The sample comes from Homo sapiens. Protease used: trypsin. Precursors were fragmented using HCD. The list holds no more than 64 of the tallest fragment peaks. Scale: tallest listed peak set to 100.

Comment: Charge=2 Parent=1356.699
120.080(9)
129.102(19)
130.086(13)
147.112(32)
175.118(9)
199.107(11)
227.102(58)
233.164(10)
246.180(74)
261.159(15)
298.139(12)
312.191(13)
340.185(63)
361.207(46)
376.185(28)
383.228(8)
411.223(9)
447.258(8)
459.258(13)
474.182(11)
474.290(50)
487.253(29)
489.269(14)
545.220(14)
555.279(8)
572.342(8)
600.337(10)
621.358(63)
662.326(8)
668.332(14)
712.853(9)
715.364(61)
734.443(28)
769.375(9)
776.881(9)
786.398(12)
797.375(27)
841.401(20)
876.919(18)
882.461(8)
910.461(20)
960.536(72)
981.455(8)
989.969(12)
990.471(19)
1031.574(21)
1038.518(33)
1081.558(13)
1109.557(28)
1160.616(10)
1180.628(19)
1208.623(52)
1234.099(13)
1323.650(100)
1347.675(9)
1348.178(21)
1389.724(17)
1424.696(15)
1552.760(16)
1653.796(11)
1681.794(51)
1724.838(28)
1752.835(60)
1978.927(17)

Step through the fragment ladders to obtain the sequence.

Precursor record: m/z 1356.699 | charge 2+ | neutral mass 2711.383 Da.

y series, read from the C-terminus, starting from water plus a proton (19.018):
y1 147.112: +128.094 = K
y2 246.180: +99.068 = V
y3 361.207: +115.027 = D
y4 474.290: +113.083 = L/I
y5 621.358: +147.068 = F
y6 734.443: +113.085 = L/I
y8 960.536: +226.093 = a gap that could be E + P
y9 1031.574: +71.038 = A
y10 1160.616: +129.042 = E
y12 1389.724: +229.108 = a gap that could be Q + T
Intact peptide (MH+) less the final y ion: 1322.67 = a gap of unknown composition

b series, N-terminal end first, starting from the mass of a proton (1.007):
b? 668.332: +667.325 = a gap of unknown composition
b? 797.375: +129.043 = E
b? 910.461: +113.086 = L/I
b? 1038.518: +128.057 = Q
b? 1109.557: +71.039 = A
b? 1208.623: +99.066 = V
b? 1323.650: +115.027 = D
b? 1424.696: +101.046 = T
b? 1552.760: +128.064 = Q
b? 1681.794: +129.034 = E
b? 1752.835: +71.041 = A
b? 1978.927: +226.092 = a gap that could be E + P

What the steps support is [667.325]ELQAVDTQEA[226.092]LFLDVK; they leave the rest open. L = Leu or Ile.

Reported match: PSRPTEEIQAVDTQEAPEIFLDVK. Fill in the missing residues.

Gap 667.325 -> PSRPTE (667.329)
Gap 226.092 -> PE (226.095)
Calculated mass 2711.365 Da; observed 2711.383 Da.

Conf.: 90%
Interpreted peaks: imm F = 120.08, y1-H2O = 129.10, y1-NH3 = 130.09, y1 = 147.11, internal-PT = 199.11, internal-PE = 227.10, internal-IF-CO = 233.16, y2 = 246.18, internal-IF = 261.16, internal-EAP = 298.14, internal-PEI = 340.19, y3 = 361.21, internal-FLD = 376.19, internal-APEI = 411.22, internal-DTQE = 474.18, y4 = 474.29, internal-PEIF = 487.25, internal-IFLD = 489.27, internal-PEIFL = 600.34, y5 = 621.36, b12^2 = 662.33, b6 = 668.33, b13^2 = 712.85, internal-PEIFLD = 715.36, y6 = 734.44, b14^2 = 776.88, b7 = 797.38, b15^2 = 841.40, b16^2 = 876.92, a8 = 882.46, b8 = 910.46, y8 = 960.54, b18-NH3^2 = 981.46, b18^2 = 989.97, b18^2 isotope = 990.47, y9 = 1031.57, b9 = 1038.52, a10 = 1081.56, b10 = 1109.56, y10 = 1160.62, a11 = 1180.63, b11 = 1208.62, b22^2 = 1234.10, b12 = 1323.65, prec-H2O^2 = 1347.68, prec-NH3^2 = 1348.18, y12 = 1389.72, b13 = 1424.70, b14 = 1552.76, a15 = 1653.80, b15 = 1681.79, a16 = 1724.84, b16 = 1752.84, b18 = 1978.93